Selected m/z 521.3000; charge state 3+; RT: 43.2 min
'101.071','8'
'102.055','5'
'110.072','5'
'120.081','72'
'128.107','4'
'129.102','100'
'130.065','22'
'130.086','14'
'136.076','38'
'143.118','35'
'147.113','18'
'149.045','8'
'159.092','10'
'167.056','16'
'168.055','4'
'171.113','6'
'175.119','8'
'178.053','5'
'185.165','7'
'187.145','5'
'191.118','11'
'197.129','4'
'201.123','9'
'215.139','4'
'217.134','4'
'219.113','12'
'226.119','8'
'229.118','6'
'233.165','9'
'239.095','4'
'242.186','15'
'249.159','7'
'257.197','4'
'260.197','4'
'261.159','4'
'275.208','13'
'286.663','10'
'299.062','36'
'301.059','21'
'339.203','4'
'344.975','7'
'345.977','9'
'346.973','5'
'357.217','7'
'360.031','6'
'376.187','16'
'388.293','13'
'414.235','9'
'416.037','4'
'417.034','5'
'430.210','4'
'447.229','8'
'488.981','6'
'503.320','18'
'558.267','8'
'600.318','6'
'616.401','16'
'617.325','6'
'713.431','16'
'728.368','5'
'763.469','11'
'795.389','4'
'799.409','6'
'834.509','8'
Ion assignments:
imm Q: 101.071
imm F: 120.081
y1-18: 129.102
y1-17: 130.086
a2: 143.118
y1: 147.113
imm W: 159.092
b2: 171.113
y2-18: 257.197
y2: 275.208
internal FLD: 376.187
y3: 388.293
b4: 414.235
internal KDW: 430.210
y4: 503.320
internal KDWQ: 558.267
b5: 600.318
y5: 616.401
b6: 728.368
y6: 763.469
b7: 799.409
y7: 834.509
What it could be:
* GLKDWQAFLDLKK: 90%
Calculated mass: 1560.8664 Da
Precursor mass error: +7.5 ppm
Matched intensity: 51%
Cleavages seen: 10 of 12
Protein's organism: Homo sapiens
Order taken from the database: G1-L2, K3-D4

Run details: This one is from Homo sapiens. The sample: material: ejaculated spermatozoa. The digestion used trypsin. The method of fragmentation was HCD.